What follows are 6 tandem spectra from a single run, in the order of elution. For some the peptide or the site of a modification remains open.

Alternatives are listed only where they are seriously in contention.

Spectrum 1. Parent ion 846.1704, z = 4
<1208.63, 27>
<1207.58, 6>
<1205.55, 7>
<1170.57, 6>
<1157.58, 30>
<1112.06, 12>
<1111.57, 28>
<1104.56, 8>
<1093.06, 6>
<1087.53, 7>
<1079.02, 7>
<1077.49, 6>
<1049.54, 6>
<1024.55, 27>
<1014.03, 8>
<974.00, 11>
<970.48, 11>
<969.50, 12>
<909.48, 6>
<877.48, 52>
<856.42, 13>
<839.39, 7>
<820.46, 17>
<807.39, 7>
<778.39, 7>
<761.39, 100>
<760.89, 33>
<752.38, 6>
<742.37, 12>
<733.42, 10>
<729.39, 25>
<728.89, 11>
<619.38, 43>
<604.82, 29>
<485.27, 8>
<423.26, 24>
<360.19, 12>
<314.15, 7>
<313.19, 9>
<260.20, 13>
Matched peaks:
y2	260.20
y3	423.26
y5	619.38
y6	733.42
y7	820.46
y8	877.48
y9	1024.55
y10	1111.57
y11	1208.63
y11++	604.82
b4	485.27
b6	742.37
b7	856.42
b8	969.50
b20++	1087.53
b7-NH3	839.39
b22-H2O++	1170.57
int(GAGQ)	314.15
int(PVY)	360.19
Shortlist:
1. INKEQENIGAGQLN[Deamidated]DKGEFSPSFGSNPVYLK	55%
2. INKEQENIGAGQ[Deamidated]LNDKGEFSPSFGSNPVYLK	25%
These differ only in where the modification sits.

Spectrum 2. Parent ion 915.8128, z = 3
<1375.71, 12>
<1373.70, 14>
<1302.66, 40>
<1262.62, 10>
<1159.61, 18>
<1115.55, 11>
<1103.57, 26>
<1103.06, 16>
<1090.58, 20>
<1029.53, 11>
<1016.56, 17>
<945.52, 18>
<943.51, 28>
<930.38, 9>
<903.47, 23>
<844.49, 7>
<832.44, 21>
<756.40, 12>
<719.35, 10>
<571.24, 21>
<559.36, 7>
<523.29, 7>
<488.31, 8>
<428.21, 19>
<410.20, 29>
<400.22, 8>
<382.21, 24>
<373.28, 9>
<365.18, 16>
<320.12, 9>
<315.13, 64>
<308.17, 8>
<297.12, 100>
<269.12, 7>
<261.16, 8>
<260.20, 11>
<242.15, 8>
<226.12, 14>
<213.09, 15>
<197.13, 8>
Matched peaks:
y2	260.20
y3	373.28
y4	488.31
y8	943.51
y9	1090.58
y11	1302.66
y12	1373.70
y17++	1029.53
y18++	1103.06
y19++	1159.61
b3	315.13
b4	428.21
b3-H2O	297.12
b4-H2O	410.20
b5-H2O	523.29
a4	400.22
int(PD)	213.09
int(PQ)	226.12
int(QI)	242.15
int(LH[Carbamidomethyl])	308.17
int(PQTED)	571.24
y18++ isotope	1103.57
Shortlist:
1. EGQILFTYLH[Carbamidomethyl]LAPDFPQTEDLIK	70%

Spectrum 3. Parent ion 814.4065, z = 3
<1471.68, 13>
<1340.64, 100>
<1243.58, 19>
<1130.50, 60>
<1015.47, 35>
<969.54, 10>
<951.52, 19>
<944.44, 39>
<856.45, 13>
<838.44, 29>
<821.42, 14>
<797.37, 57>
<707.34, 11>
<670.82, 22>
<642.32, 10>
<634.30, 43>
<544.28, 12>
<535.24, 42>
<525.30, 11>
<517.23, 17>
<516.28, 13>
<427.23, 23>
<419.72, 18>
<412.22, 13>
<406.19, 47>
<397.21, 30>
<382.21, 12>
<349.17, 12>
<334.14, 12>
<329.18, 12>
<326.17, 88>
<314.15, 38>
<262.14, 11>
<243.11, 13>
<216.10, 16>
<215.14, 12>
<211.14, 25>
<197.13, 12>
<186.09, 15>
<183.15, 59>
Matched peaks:
y2	262.14
y3	349.17
y4	406.19
y5	535.24
y6	634.30
y7	797.37
y8	944.44
y9	1015.47
y10	1130.50
y11	1243.58
y12	1340.64
y12++	670.82
y13	1471.68
b2	186.09
b3	314.15
b4	427.23
b6	642.32
b8	856.45
b9	969.54
y5-H2O	517.23
b8-H2O	838.44
b9-H2O	951.52
int(PL-CO)	183.15
int(LT-H2O)	197.13
int(PL)	211.14
int(LT)	215.14
int(SQ)	216.10
int(NQ)	243.11
int(PLD)	326.17
int(QLS)	329.18
int(DAF)	334.14
int(PLDA)	397.21
int(PLDAF)	544.28
int(PLDAFY)	707.34
Shortlist:
1. ANQLSQLTLMPLDAFYVEGSDK isolated at M+1	99%
Theoretical neutral mass: 2439.1992 Da | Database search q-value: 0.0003 | Source protein: Cytochrome c (VSAL_II0462, B6ER86) | Taxon: Aliivibrio salmonicida | Order taken from the database: A1-N2, S5-Q6, L7-T8, D21-K22

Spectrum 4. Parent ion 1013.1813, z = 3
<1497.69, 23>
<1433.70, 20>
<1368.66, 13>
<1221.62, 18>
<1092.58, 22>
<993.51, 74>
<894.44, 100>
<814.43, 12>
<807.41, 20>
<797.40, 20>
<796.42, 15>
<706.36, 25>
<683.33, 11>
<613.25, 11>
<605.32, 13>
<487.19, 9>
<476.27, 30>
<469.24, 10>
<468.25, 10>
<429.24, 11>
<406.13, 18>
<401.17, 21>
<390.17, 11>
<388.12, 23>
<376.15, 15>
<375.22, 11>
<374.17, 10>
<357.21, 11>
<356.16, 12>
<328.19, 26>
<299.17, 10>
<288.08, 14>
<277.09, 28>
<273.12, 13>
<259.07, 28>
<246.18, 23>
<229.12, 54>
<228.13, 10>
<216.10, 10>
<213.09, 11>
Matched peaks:
y2	246.18
y3	375.22
y4	476.27
y5	605.32
y6	706.36
y7	807.41
y8	894.44
y9	993.51
y10	1092.58
y11	1221.62
y12	1368.66
y13	1497.69
b2	229.12
b3	328.19
b4	429.24
b8	814.43
y3-H2O	357.21
y13-CH4SO	1433.70
b5-H2O	468.25
b7-H2O	683.33
b8-H2O	796.42
b8-NH3	797.40
int(NT)	216.10
int(EM[Oxidation]-H2O)	259.07
int(TGN)	273.12
int(EM[Oxidation])	277.09
int(DDG)	288.08
int(TGNT)	374.17
int(M[Oxidation]EV)	376.15
int(EM[Oxidation]E-H2O)	388.12
int(IEM[Oxidation])	390.17
int(DDGL)	401.17
int(EM[Oxidation]E)	406.13
Shortlist:
1. DLVTGNTILVDDGLIEM[Oxidation]EVVSTTETEVK isolated at M+1	99%
Theoretical neutral mass: 3035.5108 Da | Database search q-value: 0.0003 | Source protein: Pyruvate kinase (pykF, B6EM22) | Taxon: Aliivibrio salmonicida | Order taken from the database: D1-L2, G5-I8, L9-I15, V27-K28

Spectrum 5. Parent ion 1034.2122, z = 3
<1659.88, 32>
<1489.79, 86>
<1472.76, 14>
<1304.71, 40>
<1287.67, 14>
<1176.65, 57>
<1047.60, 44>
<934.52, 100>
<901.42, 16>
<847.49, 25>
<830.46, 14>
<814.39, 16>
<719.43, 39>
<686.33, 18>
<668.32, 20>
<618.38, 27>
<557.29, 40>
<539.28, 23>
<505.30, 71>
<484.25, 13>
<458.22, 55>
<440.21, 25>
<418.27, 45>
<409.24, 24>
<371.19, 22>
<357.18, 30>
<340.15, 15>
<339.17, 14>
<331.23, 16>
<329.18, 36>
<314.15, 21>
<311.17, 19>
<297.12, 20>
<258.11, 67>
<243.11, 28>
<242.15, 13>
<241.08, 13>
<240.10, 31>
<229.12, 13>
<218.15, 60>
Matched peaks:
y2	218.15
y3	331.23
y4	418.27
y5	505.30
y6	618.38
y7	719.43
y8	847.49
y9	934.52
y10	1047.60
y11	1176.65
y12	1304.71
y14	1489.79
y16	1659.88
b3	329.18
b4	458.22
b5	557.29
b6	686.33
b7	814.39
b8	901.42
y12-NH3	1287.67
y14-NH3	1472.76
b3-H2O	311.17
b4-H2O	440.21
b5-H2O	539.28
b6-H2O	668.32
int(EV)	229.12
int(QE-H2O)	240.10
int(LQ)	242.15
int(NQ)	243.11
int(QE)	258.11
int(NQA)	314.15
int(QEV-H2O)	339.17
int(QEV)	357.18
int(LQE)	371.19
Shortlist:
1. SLQEVEQSLLNQAGIGQQELSQTLSSIAK isolated at M+1	98%
Theoretical neutral mass: 3098.6095 Da | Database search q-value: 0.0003 | Source protein: Protein TldD (tldD, B6EM94) | Taxon: Aliivibrio salmonicida | Order taken from the database: S1-Q3, L9-A13, G14-I15, G16-Q17, A28-K29

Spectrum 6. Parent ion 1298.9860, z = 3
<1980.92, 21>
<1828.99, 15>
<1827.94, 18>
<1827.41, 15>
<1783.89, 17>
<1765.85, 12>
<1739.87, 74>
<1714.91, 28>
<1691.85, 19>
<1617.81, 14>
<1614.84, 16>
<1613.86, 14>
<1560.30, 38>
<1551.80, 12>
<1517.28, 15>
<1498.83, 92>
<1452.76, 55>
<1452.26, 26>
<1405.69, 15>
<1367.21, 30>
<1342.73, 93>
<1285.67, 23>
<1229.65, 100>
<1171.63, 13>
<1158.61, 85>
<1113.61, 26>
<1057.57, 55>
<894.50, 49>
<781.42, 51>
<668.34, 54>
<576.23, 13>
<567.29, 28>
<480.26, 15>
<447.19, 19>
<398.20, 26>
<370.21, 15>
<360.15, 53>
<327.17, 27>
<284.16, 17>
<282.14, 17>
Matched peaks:
y4	480.26
y5	567.29
y6	668.34
y7	781.42
y8	894.50
y9	1057.57
y10	1158.61
y11	1229.65
y12	1342.73
y14	1498.83
y15	1613.86
y16	1714.91
y20++	1113.61
y23++	1285.67
y24++	1367.21
y26++	1452.26
y28++	1560.30
y29++	1617.81
y31++	1739.87
b5-H2O	398.20
int(PFD)	360.15
int(SPFD)	447.19
int(PFDSE)	576.23
y26++ isotope	1452.76
Shortlist:
1. GLASSPFDSEGLYTQDREIITDGVLATYLLTSYAAR isolated at M+1	99%
Theoretical neutral mass: 3892.9371 Da | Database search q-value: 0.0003 | Source protein: Protein PmbA (Protein TldE) (pmbA, B6EM96) | Taxon: Aliivibrio salmonicida | Order taken from the database: G1-S5, P6-F7, S9-E10, G11-L12, T14-D16, R17-I20, G23-V24, Y33-R36

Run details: The sample derives from Aliivibrio salmonicida LFI1238. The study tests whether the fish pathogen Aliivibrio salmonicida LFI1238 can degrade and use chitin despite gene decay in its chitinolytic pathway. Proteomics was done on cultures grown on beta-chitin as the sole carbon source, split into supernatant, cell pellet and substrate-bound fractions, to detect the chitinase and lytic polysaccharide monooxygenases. Experimental condition: strain: LFI1238; medium: minimal medium with 1% beta-chitin as sole carbon source; time: mid-exponential phase. Protein digestion was performed with trypsin. Spectra were acquired by HCD fragmentation; the instrument was Q Exactive.